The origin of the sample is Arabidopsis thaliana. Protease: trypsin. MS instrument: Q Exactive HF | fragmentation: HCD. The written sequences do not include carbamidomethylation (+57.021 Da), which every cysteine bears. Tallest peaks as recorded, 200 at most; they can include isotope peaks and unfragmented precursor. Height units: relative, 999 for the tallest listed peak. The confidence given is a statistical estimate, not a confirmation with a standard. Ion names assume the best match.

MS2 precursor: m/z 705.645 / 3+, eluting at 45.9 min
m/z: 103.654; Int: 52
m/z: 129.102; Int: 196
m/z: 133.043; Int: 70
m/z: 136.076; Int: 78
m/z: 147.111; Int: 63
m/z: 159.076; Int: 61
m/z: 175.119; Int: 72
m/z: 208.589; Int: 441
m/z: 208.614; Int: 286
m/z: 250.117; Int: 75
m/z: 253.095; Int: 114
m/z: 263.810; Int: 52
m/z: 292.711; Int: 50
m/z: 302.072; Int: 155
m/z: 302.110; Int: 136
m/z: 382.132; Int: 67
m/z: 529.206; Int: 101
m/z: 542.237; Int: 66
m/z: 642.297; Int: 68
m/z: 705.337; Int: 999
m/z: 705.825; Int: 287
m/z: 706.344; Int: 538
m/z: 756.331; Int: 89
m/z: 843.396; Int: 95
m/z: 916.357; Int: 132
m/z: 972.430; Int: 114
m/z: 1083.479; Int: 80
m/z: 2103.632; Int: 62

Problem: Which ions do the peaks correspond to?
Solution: y1 (147.111) | y8 (843.396) | y9 (972.430) | b2 (253.095) | b3 (382.132) | b4 (529.206) | b5 (642.297) | b6 (756.331) | b7 (916.357) | y1-18 (129.102) | y10-17 (1083.479) | y10-17^2 (542.237) | C(cam) immonium (133.043)

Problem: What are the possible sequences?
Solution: DHEFINCVQEGSGETHQK (secure)

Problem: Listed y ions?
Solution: y1, y8 and y9.

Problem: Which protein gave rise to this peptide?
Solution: DEAD-box ATP-dependent RNA helicase 26 (RH26, Q9FNM7), residues 593 to 610 (shared; other genes: 2).